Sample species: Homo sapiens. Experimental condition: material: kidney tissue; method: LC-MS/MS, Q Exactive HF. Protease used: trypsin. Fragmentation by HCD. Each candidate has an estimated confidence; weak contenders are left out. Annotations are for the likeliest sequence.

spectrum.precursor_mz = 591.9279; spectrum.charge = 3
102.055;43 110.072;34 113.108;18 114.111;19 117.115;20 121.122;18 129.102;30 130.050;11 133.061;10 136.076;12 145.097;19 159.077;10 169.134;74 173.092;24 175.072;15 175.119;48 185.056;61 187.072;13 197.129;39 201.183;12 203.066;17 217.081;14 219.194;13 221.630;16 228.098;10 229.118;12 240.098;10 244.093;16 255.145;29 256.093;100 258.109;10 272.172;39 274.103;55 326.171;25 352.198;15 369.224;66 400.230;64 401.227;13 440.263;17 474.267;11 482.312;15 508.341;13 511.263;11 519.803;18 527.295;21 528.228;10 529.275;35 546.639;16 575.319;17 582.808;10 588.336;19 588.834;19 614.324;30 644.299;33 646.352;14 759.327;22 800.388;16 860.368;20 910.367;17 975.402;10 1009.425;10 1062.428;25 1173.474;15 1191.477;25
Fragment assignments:
175.119 → y1
272.172 → y2
400.230 → y4
529.275 → y5
644.299 → y6
759.327 → y7
860.368 → y8
975.402 → y9
1062.428 → y10
1191.477 → y11
203.066 → b2
274.103 → b3
255.145 → y2-NH3
511.263 → y5-H2O
1173.474 → y11-H2O
185.056 → b2-H2O
256.093 → b3-H2O
175.072 → a2
159.077 → internal-SA
169.134 → internal-PV-CO
187.072 → internal-EG
197.129 → internal-PV
217.081 → internal-ES
229.118 → internal-VE
240.098 → internal-EGA-H2O
258.109 → internal-EGA
326.171 → internal-PVE
528.228 → internal-PVESD
102.055 → E immonium
Proposed peptides:
#1 DSAIPVESDTDDEGAPR | 0.90
PTMs: none
Molecular formula: C71H112N20O33
Mass error: -4.6 ppm
Bonds covered: 12 of 16
Protein: 60S ribosomal export protein NMD3 (NMD3, Q96D46)
Protein's organism: Homo sapiens
Order taken from the database: D1-S2, I4-V6, G14-A15
Another precursor seems to contribute: DQEQVELEGESSAPPR, charge 3, m/z 590.94; its peaks: b2 244.093, y3 369.224, y4 440.263, y5 527.295, y6 614.324, y8 800.388